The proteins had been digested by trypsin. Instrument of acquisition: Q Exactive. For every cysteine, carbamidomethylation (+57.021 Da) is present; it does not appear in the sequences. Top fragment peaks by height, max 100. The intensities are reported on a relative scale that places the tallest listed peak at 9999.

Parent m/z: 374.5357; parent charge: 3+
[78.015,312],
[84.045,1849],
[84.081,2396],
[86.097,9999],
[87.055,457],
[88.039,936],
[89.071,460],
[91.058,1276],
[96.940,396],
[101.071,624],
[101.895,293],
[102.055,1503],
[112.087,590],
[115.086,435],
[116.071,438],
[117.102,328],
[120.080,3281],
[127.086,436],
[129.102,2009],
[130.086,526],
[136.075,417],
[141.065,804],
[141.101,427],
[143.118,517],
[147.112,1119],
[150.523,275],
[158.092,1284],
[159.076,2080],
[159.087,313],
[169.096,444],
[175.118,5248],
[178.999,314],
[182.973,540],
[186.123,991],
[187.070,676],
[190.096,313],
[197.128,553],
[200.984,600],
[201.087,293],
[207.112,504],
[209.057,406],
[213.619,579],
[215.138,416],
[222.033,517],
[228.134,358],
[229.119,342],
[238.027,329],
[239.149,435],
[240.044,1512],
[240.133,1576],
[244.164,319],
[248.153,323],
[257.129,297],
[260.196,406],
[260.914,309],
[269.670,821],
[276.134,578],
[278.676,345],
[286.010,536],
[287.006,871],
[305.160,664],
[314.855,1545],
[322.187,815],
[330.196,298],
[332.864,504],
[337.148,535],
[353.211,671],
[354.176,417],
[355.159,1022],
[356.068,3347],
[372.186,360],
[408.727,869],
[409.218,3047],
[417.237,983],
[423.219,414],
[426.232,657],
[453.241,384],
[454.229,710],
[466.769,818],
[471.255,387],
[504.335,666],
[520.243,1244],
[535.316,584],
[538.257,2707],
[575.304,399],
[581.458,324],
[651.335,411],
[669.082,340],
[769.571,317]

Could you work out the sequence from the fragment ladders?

Since the precursor at m/z 374.5357 has charge 3+, its neutral mass is 1120.585 Da.

Reading the y ions from the C-terminus, with water plus a proton (19.018) as the start:
y1 175.118: +156.100 = R
y2 322.187: +147.069 = F
y3 409.218: +87.031 = S
y4 538.257: +129.039 = E
y5 651.335: +113.078 = L/I
The gap from the last y ion to the whole peptide (MH+) is 470.26, which corresponds to a stretch of undetermined residues

b ions read from the N-terminal end; the starting point is a proton (1.007):
b ion 372.186: +371.179 = a stretch of undetermined residues
b ion 471.255: +99.069 = V

Together the steps give [gap 371.179]VLESFR, with each open stretch written as its mass. Mass does not tell L from I, so L stands for either.

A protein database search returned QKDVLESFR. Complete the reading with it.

The gap of 371.179 is QKD, calculated 371.180.
Its calculated mass is 1120.588 Da, and the precursor gives 1120.585.

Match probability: 99%
Fragment ions: 84.045 -> immonium E-H2O, 84.081 -> immonium K-NH3, 86.097 -> immonium L/I, 88.039 -> immonium D, 101.071 -> a(1), 102.055 -> immonium E, 112.087 -> immonium R-NH3, 120.080 -> b(2)-H2O^2+, 158.092 -> y(1)-NH3, 175.118 -> y(1), 239.149 -> b(2)-H2O, 240.133 -> b(2)-NH3, 305.160 -> y(2)-NH3, 322.187 -> y(2), 354.176 -> b(3)-H2O, 355.159 -> b(3)-NH3, 372.186 -> b(3), 409.218 -> y(3), 453.241 -> b(4)-H2O, 454.229 -> b(4)-NH3, 471.255 -> b(4), 520.243 -> y(4)-H2O, 538.257 -> y(4), 651.335 -> y(5)